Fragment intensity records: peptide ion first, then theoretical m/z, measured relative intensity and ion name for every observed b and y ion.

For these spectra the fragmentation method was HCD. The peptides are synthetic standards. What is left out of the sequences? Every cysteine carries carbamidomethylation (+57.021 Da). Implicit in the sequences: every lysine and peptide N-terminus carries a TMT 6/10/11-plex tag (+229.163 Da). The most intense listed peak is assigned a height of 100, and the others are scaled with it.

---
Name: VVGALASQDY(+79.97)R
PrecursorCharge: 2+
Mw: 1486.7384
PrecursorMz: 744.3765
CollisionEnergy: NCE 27
mz_values: [175.119,329.239,418.149,428.307,485.328,533.176,556.366,661.234,669.450,740.487,748.266,819.303,827.519,932.387,955.577,1003.424,1060.446,1070.604,1159.514,1313.634]
intensity_values: [21.0,77.0,100.0,58.0,20.0,8.0,28.0,4.0,40.0,39.0,29.0,33.0,15.0,14.0,9.0,12.0,38.0,51.0,50.0,10.0]
annotation: ["y1","b1","y2","b2","b3","y3","b4","y4","b5","b6","y5","y6","b7","y7","b8","y8","y9","b9","y10","b10"]

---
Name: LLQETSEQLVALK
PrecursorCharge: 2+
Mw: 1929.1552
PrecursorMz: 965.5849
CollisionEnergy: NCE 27
mz_values: [343.254,376.276,456.338,489.360,560.397,584.397,659.465,713.440,772.549,814.487,900.608,901.519,1030.562,1158.620,1217.730,1271.704,1346.773,1370.773,1441.810,1474.831,1554.894]
intensity_values: [57.0,100.0,55.0,47.0,88.0,37.0,34.0,37.0,17.0,20.0,22.0,13.0,19.0,16.0,20.0,17.0,13.0,28.0,16.0,13.0,13.0]
annotation: ["b1","y1","b2","y2","y3","b3","y4","b4","y5","b5","y6","b6","b7","b8","y9","b9","y10","b10","b11","y11","b12"]

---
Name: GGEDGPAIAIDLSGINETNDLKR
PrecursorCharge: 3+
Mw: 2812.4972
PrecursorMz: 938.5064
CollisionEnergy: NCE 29
mz_values: [175.119,266.692,287.192,323.234,344.213,380.748,437.769,473.256,488.293,532.377,552.814,588.283,609.836,645.304,645.461,666.378,694.888,738.404,742.357,760.488,794.946,813.394,852.460,874.531,909.002,926.478,944.521,975.578,997.515,1001.063,1036.581,1085.107,1104.621,1110.599,1113.618,1171.132,1218.664,1225.626,1235.653,1264.164,1320.200,1331.748,1338.710,1388.770,1425.742,1475.802,1482.764,1588.886,1595.848,1703.913,1816.997,1838.933,1888.034]
intensity_values: [17.0,2.0,4.0,55.0,2.0,4.0,3.0,12.0,17.0,3.0,4.0,100.0,8.0,22.0,15.0,6.0,14.0,12.0,2.0,3.0,72.0,65.0,11.0,14.0,11.0,46.0,20.0,12.0,39.0,7.0,3.0,9.0,12.0,14.0,69.0,6.0,30.0,50.0,2.0,3.0,19.0,6.0,5.0,20.0,4.0,27.0,6.0,11.0,4.0,16.0,6.0,2.0,7.0]
annotation: ["y1","y2^2","b1","y3^2","b2","y4^2","y5^2","b3","y6^2","y2","y7^2","b4","y8^2","b5","y3","y9^2","y10^2","y11^2","b6","y4","y12^2","b7","y13^2","y5","y14^2","b8","y15^2","y6","b9","y16^2","y17^2","y18^2","y7","b10","y19^2","y20^2","y8","b11","y21^2","y22^2","b22^2","y9","b12","y10","b13","y11","b14","y12","b15","y13","y14","b17","y15"]

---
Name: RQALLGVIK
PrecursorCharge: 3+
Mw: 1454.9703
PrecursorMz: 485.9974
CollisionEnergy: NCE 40
mz_values: [193.639,245.184,257.669,293.187,349.729,376.276,386.271,406.271,434.782,484.316,489.360,514.330,540.858,585.367,588.428,645.450,698.451,758.534,811.535,868.557,871.618,942.655,967.625,1070.714,1080.709]
intensity_values: [8.0,2.0,17.0,36.0,30.0,100.0,15.0,16.0,54.0,20.0,93.0,5.0,5.0,15.0,16.0,68.0,22.0,18.0,7.0,39.0,3.0,3.0,15.0,2.0,4.0]
annotation: ["b1^2","y2^2","b2^2","b3^2","b4^2","y1","b1","b5^2","b6^2","b7^2","y2","b2","b8^2","b3","y3","y4","b4","y5","b5","b6","y6","y7","b7","y8","b8"]

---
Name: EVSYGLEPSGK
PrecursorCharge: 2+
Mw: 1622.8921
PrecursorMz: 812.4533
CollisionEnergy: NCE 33
mz_values: [359.213,376.276,433.297,458.281,520.329,545.313,617.382,708.377,746.425,765.398,859.509,878.482,916.530,1007.525,1079.593,1166.625,1191.609,1265.694]
intensity_values: [44.0,9.0,12.0,30.0,4.0,26.0,100.0,15.0,19.0,20.0,7.0,21.0,21.0,36.0,8.0,13.0,1.0,6.0]
annotation: ["b1","y1","y2","b2","y3","b3","y4","b4","y5","b5","y6","b6","y7","b7","y8","y9","b9","y10"]

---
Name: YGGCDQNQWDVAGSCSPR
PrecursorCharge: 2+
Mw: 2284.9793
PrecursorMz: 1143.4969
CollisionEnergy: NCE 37
mz_values: [175.119,272.172,359.204,393.234,450.255,507.276,519.234,606.266,663.288,667.307,734.325,782.334,833.393,910.393,948.420,1024.436,1152.494,1262.558,1338.573,1453.600,1504.660]
intensity_values: [12.7,25.3,8.9,49.4,13.9,12.7,8.9,11.4,31.6,10.1,35.4,82.3,100.0,19.0,21.5,19.0,16.5,10.1,7.6,17.7,8.9]
annotation: ["y1","y2","y3","b1","b2","b3","y4","y5","y6","b4","y7","b5","y8","b6","y9","b7","b8","y11","b9","b10","y13"]

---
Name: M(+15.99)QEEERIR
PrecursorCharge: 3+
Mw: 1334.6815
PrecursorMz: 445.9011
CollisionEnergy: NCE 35
mz_values: [175.119,222.656,287.177,288.203,351.698,377.206,416.220,444.304,480.249,505.264,524.750,581.292,634.307,763.349]
intensity_values: [28.0,17.0,100.0,11.0,27.0,6.0,6.0,2.0,11.0,5.0,4.0,2.0,3.0,3.0]
annotation: ["y1","y3^2","y4^2","y2","y5^2","b1","y6^2","y3","y7^2","b2","b6^2","b7^2","b3","b4"]

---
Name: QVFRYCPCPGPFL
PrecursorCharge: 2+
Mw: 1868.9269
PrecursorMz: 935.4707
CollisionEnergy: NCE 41
mz_values: [279.170,358.229,376.223,433.245,457.297,530.297,542.284,590.810,604.366,670.826,690.328,719.352,747.863,760.467,787.381,923.530]
intensity_values: [46.0,100.0,55.0,23.0,73.0,71.0,23.0,11.0,39.0,42.0,9.0,12.0,35.0,15.0,7.0,7.0]
annotation: ["y2","b1","y3","y4","b2","y5","b6^2","b7^2","b3","b8^2","y6","b9^2","b10^2","b4","y7","b5"]

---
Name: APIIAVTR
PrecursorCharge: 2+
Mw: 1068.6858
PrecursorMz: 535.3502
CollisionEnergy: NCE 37
mz_values: [175.119,276.167,301.207,375.235,385.250,398.260,446.272,511.344,559.356,624.428,672.440,695.465,769.493,794.534]
intensity_values: [42.0,3.0,47.0,2.0,2.0,3.0,6.0,26.0,11.0,36.0,4.0,53.0,100.0,15.0]
annotation: ["y1","y2","b1","y3","y7^2","b2","y4","b3","y5","b4","y6","b5","y7","b6"]

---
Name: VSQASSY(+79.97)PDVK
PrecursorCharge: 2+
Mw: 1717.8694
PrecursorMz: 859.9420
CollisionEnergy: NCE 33
mz_values: [329.239,376.276,416.271,475.344,544.329,615.366,687.424,702.398,789.430,930.453,1017.486,1032.460,1104.518,1175.555,1244.540,1343.608,1390.645]
intensity_values: [38.0,48.0,15.0,100.0,24.0,24.0,37.0,13.0,13.0,7.0,6.0,14.0,13.0,7.0,35.0,8.0,13.0]
annotation: ["b1","y1","b2","y2","b3","b4","y4","b5","b6","y5","y6","b7","y7","y8","b9","b10","y10"]

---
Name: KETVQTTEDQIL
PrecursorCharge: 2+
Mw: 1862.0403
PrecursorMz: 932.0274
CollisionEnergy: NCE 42
mz_values: [132.102,245.186,573.350,587.428,623.874,688.395,716.471,745.909,809.938,817.518,916.587,1044.645,1145.693,1246.741,1375.783,1490.810]
intensity_values: [13.0,7.4,68.5,46.3,24.1,20.4,44.4,100.0,5.6,48.1,38.9,35.2,7.4,3.7,1.9,9.3]
annotation: ["y1","y2","b6^2","b1","b7^2","b8^2","b2","b9^2","b10^2","b3","b4","b5","b6","b7","b8","b9"]

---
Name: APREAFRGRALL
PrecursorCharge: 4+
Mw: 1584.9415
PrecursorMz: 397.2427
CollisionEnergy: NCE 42
mz_values: [132.102,245.186,277.684,301.207,342.206,353.208,372.215,377.724,398.260,416.761,424.249,429.254,447.928,451.258,452.280,516.801,529.346,557.820,635.870]
intensity_values: [19.0,3.0,19.0,100.0,14.0,11.0,6.0,14.0,3.0,1.0,3.0,3.0,1.0,13.0,7.0,6.0,9.0,18.0,2.0]
annotation: ["y1","y2","b3^2","b1","b4^2","b7^3","b8^3","b5^2","b2","y7^2","b9^3","y11^3","b10^3","b6^2","y8^2","y9^2","y5","b8^2","b9^2"]